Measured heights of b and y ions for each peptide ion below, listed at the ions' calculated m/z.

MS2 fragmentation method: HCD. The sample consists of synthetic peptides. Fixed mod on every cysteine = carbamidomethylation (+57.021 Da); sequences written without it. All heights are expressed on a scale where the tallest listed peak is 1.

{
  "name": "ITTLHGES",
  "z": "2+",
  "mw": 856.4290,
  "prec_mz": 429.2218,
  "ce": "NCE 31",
  "x": [106.050,215.139,292.114,322.156,429.173,542.257,623.351,643.305,744.352,752.394],
  "i": [0.075,0.255,0.017,0.005,1.000,0.164,0.007,0.529,0.782,0.019],
  "annotation": ["y1","b2","y3","y6++","y4","y5","b6","y6","y7","b7"]
}

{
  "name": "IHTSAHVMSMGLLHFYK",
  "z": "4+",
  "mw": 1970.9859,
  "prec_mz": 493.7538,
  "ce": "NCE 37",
  "x": [147.113,251.150,297.655,310.176,324.167,373.701,439.250,457.245,510.267,576.768,594.303,633.310,647.326,707.388,877.493,1095.566],
  "i": [0.887,1.000,0.120,0.348,0.234,0.114,0.085,0.331,0.085,0.221,0.323,0.086,0.245,0.122,0.210,0.234],
  "annotation": ["y1","b2","y4++","y2","b6++","b7++","y7++","y3","b5","b11++","y4","b12++","b6","y5","y7","y9"]
}

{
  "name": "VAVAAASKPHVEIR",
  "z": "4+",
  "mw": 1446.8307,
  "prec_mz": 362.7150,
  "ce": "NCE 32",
  "x": [171.113,175.119,270.181,288.203,327.190,341.218,346.201,369.880,375.716,393.560,417.246,439.764,483.280,516.314,518.799,554.317,580.825,589.836,639.370,653.373,750.426,878.521,965.553,1036.590,1107.627],
  "i": [0.309,0.070,0.009,0.188,0.063,0.004,0.014,0.013,0.181,0.006,0.069,0.063,0.063,0.090,0.122,0.135,0.011,0.158,0.003,0.087,1.000,0.035,0.060,0.025,0.003],
  "annotation": ["b2","y1","b3","y2","y5++","b4","y9+++","y10+++","y6++","y11+++","y3","y7++","y8++","y4","y9++","y10++","b12++","y11++","y12++","y5","y6","y7","y8","y9","y10"]
}

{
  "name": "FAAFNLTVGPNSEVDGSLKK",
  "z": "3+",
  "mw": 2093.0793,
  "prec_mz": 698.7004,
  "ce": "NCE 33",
  "x": [147.113,219.113,275.208,290.150,373.724,388.292,437.218,475.324,532.345,551.261,587.309,615.820,647.372,664.345,665.354,715.878,746.441,765.393,772.420,829.441,875.483,902.976,921.483,938.494,962.515,1076.558,1173.611,1230.632,1329.701,1430.749],
  "i": [0.134,1.000,0.104,0.436,0.019,0.032,0.034,0.033,0.336,0.053,0.287,0.503,0.231,0.058,0.236,0.198,0.269,0.042,0.095,0.093,0.142,0.065,0.025,0.058,0.222,0.109,0.261,0.732,0.177,0.109],
  "annotation": ["y1","b2","y2","b3","y7++","y3","b4","y4","y5","b5","y11++","y12++","y6","b6","y13++","y14++","y7","b7","y15++","y16++","y8","y17++","b9","y18++","y9","y10","y11","y12","y13","y14"]
}